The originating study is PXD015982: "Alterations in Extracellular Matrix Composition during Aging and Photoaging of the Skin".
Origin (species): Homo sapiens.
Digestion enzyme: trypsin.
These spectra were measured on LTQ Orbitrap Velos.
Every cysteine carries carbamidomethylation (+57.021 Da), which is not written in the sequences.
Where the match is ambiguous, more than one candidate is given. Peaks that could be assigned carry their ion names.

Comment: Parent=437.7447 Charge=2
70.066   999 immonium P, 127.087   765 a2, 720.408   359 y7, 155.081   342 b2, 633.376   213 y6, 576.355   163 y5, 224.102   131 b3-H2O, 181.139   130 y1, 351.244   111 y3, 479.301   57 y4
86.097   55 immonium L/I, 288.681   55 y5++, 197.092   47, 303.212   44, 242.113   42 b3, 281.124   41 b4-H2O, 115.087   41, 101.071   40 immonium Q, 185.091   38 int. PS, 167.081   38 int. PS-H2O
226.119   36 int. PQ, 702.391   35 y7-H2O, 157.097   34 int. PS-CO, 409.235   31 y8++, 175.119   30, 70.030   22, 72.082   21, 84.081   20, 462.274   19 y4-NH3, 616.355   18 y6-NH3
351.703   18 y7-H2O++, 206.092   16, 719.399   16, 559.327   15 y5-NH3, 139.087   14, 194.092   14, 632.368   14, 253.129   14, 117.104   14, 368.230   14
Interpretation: GPSGPQGIR(+6) (0.99)
Theoretical neutral mass: 873.4764 Da
Backbone bonds with an ion: 7 of 8
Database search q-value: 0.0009
Protein match: Collagen alpha-2(I) chain (COL1A2, P08123)